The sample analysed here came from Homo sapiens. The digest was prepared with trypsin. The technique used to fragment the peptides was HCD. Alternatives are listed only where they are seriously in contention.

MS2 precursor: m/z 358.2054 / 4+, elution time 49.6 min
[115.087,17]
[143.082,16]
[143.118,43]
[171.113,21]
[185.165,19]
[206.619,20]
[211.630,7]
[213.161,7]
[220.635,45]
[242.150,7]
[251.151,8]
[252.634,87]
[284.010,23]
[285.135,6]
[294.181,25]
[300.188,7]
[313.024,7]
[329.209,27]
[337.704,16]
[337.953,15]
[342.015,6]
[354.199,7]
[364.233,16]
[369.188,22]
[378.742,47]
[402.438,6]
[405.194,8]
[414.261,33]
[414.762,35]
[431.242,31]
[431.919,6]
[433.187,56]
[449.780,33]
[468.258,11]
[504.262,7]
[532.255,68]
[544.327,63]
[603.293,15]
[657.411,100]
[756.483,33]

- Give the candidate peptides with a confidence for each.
  M[+15.9949]REVAAVLLHFK
How sure: 99%

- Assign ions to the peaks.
  115.087  internal AA-CO
143.082  internal AA
143.118  internal VA-CO
171.113  internal VA
185.165  internal VL-CO
213.161  internal VL
242.150  internal VAA
251.151  internal LH
285.135  internal HF
294.181  y2
300.188  y8+++
329.209  y5++
364.233  internal LLH
369.188  b3-CH4SO
378.742  y6++
405.194  a3
414.261  y7++
431.242  y3
433.187  b3
449.780  y8++
468.258  b4-CH4SO
504.262  a4
532.255  b4
544.327  y4
603.293  b5
657.411  y5
756.483  y6

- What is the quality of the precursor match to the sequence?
  By calculation the m/z is 358.2051, which means an error of +0.9 ppm.

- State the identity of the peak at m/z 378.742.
  Ion y6++ is the peak at m/z 378.742: the last 6 residues (VLLHFK), charge 2+.

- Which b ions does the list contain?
  b3, b4 and b5.